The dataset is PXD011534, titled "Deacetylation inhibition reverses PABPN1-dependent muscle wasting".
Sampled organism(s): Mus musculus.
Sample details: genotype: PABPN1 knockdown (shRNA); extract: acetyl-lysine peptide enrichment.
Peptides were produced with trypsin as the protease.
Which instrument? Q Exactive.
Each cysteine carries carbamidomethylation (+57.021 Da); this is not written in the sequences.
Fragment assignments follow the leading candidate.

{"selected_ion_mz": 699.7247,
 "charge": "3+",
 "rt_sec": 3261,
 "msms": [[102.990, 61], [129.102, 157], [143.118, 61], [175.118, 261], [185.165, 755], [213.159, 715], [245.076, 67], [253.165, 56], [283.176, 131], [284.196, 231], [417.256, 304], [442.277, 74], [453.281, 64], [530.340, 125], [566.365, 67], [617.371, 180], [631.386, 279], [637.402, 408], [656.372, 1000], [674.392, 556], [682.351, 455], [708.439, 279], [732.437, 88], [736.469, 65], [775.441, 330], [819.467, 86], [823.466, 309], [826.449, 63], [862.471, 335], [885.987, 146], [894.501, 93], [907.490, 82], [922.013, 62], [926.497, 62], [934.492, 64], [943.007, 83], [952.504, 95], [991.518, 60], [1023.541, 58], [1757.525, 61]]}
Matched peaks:
175.118  y1
417.256  y3
530.340  y4
617.371  y5
674.392  y6
775.441  y7
862.471  y8
991.518  y9
907.490  y18(2+)
943.007  y19(2+)
213.159  b2
284.196  b3
566.365  b6
736.469  b8
934.492  y19-NH3(2+)
185.165  a2
245.076  internal DE
283.176  internal PGK
453.281  internal PGKGI
Best match: IVAPGKGILAADESTGSIAK[Carbamyl]R - 90%
Monoisotopic mass: 2096.1590 Da
Share of listed intensity explained: 53%
Backbone bonds with an ion: 12 of 20
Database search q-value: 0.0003
Precursor neutral mass: 2096.152 Da
Order not fixed by the main ion series: I1-V2, P4-K6, G7-I8, L9-D12, A19-K20